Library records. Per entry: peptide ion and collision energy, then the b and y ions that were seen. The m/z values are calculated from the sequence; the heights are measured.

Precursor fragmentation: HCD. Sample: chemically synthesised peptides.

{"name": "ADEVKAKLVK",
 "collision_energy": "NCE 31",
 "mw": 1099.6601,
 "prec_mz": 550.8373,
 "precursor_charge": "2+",
 "mz_values": [147.113, 187.071, 246.181, 316.114, 343.750, 359.265, 393.284, 415.182, 428.250, 457.805, 477.785, 487.360, 515.319, 543.277, 558.397, 614.314, 686.492, 742.409, 785.561, 855.493, 914.603, 954.562],
 "intensity_values": [100, 52, 32, 81, 5, 16, 23, 26, 7, 55, 6, 11, 48, 7, 54, 15, 76, 13, 35, 33, 13, 53],
 "label": ["y1", "b2", "y2", "b3", "y6^2+", "y3", "y7^2+", "b4", "b8^2+", "y8^2+", "b9^2+", "y4", "y9^2+", "b5", "y5", "b6", "y6", "b7", "y7", "b8", "y8", "b9"]}

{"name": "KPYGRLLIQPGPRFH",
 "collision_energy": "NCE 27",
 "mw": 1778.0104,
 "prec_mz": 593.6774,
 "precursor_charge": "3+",
 "mz_values": [156.077, 226.155, 355.690, 414.758, 535.329, 556.299, 612.367, 613.320, 695.907, 710.373, 777.439, 825.965, 828.509, 838.432, 1069.652],
 "intensity_values": [5, 3, 13, 2, 22, 3, 1, 2, 4, 34, 20, 100, 1, 2, 3],
 "label": ["y1", "b2", "y6^2+", "b7^2+", "b9^2+", "y4", "b11^2+", "y5", "y12^2+", "y6", "y13^2+", "y14^2+", "b7", "y7", "b9"]}

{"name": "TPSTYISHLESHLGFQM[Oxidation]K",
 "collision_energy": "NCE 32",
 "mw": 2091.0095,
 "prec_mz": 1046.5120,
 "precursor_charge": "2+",
 "mz_values": [147.113, 199.108, 286.140, 294.148, 387.187, 422.207, 550.251, 569.275, 626.297, 663.335, 671.832, 677.325, 715.348, 733.867, 739.381, 750.367, 762.378, 771.890, 835.912, 853.422, 876.440, 887.426, 899.942, 903.946, 947.462, 963.472, 973.459, 995.988, 1000.510, 1092.514, 1129.552, 1205.598, 1216.584, 1342.657, 1353.643, 1429.689, 1466.727, 1523.749, 1542.773, 1670.817, 1705.837],
 "intensity_values": [11, 50, 35, 64, 52, 17, 62, 18, 75, 65, 10, 13, 21, 13, 56, 23, 19, 19, 26, 12, 33, 37, 57, 26, 20, 55, 29, 32, 44, 44, 52, 39, 23, 50, 36, 100, 36, 10, 31, 20, 13],
 "label": ["y1", "b2", "b3", "y2", "b4", "y3", "b5", "y4", "y5", "b6", "y11^2+", "b12^2+", "y12^2+", "b13^2+", "y6", "b7", "b14^2+", "y13^2+", "b15^2+", "y14^2+", "y7", "b8", "b16^2+", "y15^2+", "y16^2+", "y8", "b17^2+", "y17^2+", "b9", "y9", "b10", "y10", "b11", "y11", "b12", "y12", "b13", "b14", "y13", "b15", "y14"]}

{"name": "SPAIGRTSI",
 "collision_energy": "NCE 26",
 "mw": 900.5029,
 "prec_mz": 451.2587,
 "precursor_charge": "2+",
 "mz_values": [132.102, 185.092, 219.134, 256.129, 323.698, 359.216, 369.213, 385.711, 407.743, 476.283, 533.304, 582.336, 646.388, 683.383, 717.425, 770.416, 814.478],
 "intensity_values": [4, 39, 3, 55, 3, 4, 11, 4, 96, 3, 99, 2, 67, 2, 100, 4, 5],
 "label": ["y1", "b2", "y2", "b3", "y6^2+", "y7^2+", "b4", "b8^2+", "y8^2+", "y4", "y5", "b6", "y6", "b7", "y7", "b8", "y8"]}

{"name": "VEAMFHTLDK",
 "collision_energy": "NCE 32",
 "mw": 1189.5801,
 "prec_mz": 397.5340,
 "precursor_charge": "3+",
 "mz_values": [147.113, 229.118, 262.140, 300.155, 307.169, 375.224, 380.703, 446.223, 476.271, 481.742, 546.263, 613.330, 760.399, 816.371, 891.439, 962.476],
 "intensity_values": [67, 46, 87, 8, 32, 36, 33, 20, 100, 12, 2, 84, 72, 8, 21, 4],
 "label": ["y1", "b2", "y2", "b3", "y5^2+", "y3", "y6^2+", "y7^2+", "y4", "y8^2+", "y9^2+", "y5", "y6", "b7", "y7", "y8"]}

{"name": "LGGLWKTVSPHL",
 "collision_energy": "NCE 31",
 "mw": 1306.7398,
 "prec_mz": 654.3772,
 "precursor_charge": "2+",
 "mz_values": [171.113, 228.134, 269.161, 341.218, 366.214, 453.246, 484.272, 520.300, 527.298, 540.814, 552.314, 569.324, 588.830, 597.835, 653.362, 756.440, 781.457, 855.509, 942.541, 967.536],
 "intensity_values": [25, 75, 78, 63, 100, 31, 28, 12, 36, 9, 19, 24, 69, 82, 58, 12, 63, 16, 48, 64],
 "label": ["b2", "b3", "y2", "b4", "y3", "y4", "y8^2+", "b10^2+", "b5", "y9^2+", "y5", "y10^2+", "b11^2+", "y11^2+", "y6", "b7", "y7", "b8", "b9", "y8"]}